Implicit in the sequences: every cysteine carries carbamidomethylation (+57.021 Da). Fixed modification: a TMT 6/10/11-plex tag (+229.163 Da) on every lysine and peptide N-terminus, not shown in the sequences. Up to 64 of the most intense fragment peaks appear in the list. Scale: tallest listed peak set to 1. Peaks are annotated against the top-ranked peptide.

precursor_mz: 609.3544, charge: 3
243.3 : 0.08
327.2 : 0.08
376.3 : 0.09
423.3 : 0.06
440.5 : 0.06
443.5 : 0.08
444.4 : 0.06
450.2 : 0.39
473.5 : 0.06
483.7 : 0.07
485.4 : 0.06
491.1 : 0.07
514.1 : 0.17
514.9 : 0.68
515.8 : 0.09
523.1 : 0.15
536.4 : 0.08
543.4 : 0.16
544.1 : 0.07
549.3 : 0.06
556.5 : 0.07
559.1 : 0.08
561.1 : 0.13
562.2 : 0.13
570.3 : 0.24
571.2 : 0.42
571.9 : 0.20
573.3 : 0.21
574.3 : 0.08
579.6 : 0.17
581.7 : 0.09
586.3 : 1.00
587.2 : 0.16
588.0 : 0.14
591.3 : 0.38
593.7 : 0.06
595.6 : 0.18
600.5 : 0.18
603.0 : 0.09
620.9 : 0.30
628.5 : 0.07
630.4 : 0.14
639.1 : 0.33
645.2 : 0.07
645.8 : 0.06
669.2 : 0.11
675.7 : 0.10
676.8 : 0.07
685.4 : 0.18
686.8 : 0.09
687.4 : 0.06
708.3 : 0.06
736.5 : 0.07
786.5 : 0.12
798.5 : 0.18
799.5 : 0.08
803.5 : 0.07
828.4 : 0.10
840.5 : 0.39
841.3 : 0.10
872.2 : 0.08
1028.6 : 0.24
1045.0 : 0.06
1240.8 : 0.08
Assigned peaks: 685.4 y6 | 798.5 y7 +L | 687.4 b5 | 786.5 b6 +V | 450.2 b7²⁺ +L | 1028.6 b8 +E | 514.9 b8²⁺ | 571.2 b9²⁺ +L | 620.9 b10²⁺ +V | 840.5 b14²⁺ | 562.2 b9-H2O²⁺ | 586.3 y5 or b4 | 1240.8 b10 or y11 | 799.5 y7 13C
Peptide call: AEGVTVLELVPTQIQ
Probability correct: 90%
Mods: only the fixed ones; Formula: C79[13C]4H141N18[15N]O26; Theoretical neutral mass: 1825.0400 Da; Matched intensity: 43%; Bond coverage: 7 of 14; Precursor neutral mass: 1825.041 Da; Cleavage: one end was not made by the enzyme; Order not shown by the fragments: A1-T5, P11-I14

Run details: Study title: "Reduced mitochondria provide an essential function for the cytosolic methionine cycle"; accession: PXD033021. The sample derives from Paratrimastix pyriformis. Sample details: material: cells; tmt channels: differential centrifugation subcellular fractions (LOPIT). enzyme=trypsin. MS instrument: Orbitrap Fusion | fragmentation: CID. Fragment masses are of low resolution, good to about 0.5 m/z.